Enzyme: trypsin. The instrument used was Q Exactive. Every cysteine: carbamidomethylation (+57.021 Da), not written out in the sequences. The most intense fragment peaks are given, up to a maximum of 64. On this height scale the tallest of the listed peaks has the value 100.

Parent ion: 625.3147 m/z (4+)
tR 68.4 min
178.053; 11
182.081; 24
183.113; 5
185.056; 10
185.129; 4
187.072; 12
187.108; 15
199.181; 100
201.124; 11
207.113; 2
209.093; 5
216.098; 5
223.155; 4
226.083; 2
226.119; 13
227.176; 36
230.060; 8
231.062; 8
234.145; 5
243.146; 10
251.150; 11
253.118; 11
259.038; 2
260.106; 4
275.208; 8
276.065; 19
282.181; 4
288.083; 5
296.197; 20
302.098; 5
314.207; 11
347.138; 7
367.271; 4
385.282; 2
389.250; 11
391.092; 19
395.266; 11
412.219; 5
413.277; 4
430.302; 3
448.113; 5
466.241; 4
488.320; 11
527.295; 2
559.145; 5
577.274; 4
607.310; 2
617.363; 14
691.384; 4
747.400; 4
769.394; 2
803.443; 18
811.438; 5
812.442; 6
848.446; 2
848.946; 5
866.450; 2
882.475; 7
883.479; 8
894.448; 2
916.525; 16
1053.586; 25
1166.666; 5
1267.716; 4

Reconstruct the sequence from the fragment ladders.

Given a precursor m/z of 625.3147 and a charge of 4+, the neutral mass equals 2497.230 Da.

y-ion ladder, read starting at the C-terminus, from H2O plus a proton (19.018):
y2 275.208: +256.190 = a mass that would fit K + K
y3 389.250: +114.042 = N
y4 488.320: +99.070 = V
y5 617.363: +129.043 = E
y6 803.443: +186.080 = W
y7 916.525: +113.082 = L/I
y8 1053.586: +137.061 = H
y9 1166.666: +113.080 = L/I
y10 1267.716: +101.050 = T
Step from the last y ion to MH+: 1230.52 = residues left unassigned

b series, read from the N-terminus, beginning at a proton (1.007):
b2 227.176: +226.169 = a mass that would fit L/I + L/I
b3 314.207: +87.031 = S
b4 413.277: +99.070 = V

Given the precursor mass, the b ion at 413.277 and the y ion at 1267.716 break bonds that are 818.25 apart: residues left unassigned

These steps get as far as {226.169}SV{818.25}TLHLWEVN{256.190}, leaving the gaps open. Mass does not tell L from I, so L stands for either.

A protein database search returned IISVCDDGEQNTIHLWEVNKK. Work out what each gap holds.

226.169: II, 226.168 by calculation
818.25: C(cam)DDGEQN, 818.250 by calculation
256.190: KK, 256.190 by calculation
Whole peptide: calculated 2497.227 Da, measured 2497.230.

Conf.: 0.99
Ions assigned:
183.113,int(IS-H2O)
187.072,int(GE)
187.108,int(SV)
199.181,a2
201.124,int(IS)
216.098,int(NT)
223.155,int(IH-CO)
227.176,b2
231.062,int(DD)
243.146,int(NK)
251.150,int(IH)
260.106,int(VC)
275.208,y2
276.065,int(CD)
288.083,int(DDG)
296.197,b3-H2O
302.098,int(DGE)
314.207,b3
347.138,int(SVC)
385.282,a4
389.250,y3
391.092,int(CDD)
395.266,b4-H2O
413.277,b4
448.113,int(CDDG)
466.241,int(NTIH)
488.320,y4
527.295,y8^2+
617.363,y5
691.384,y11^2+
803.443,y6
848.446,y14^2+
916.525,y7
1053.586,y8
1166.666,y9
1267.716,y10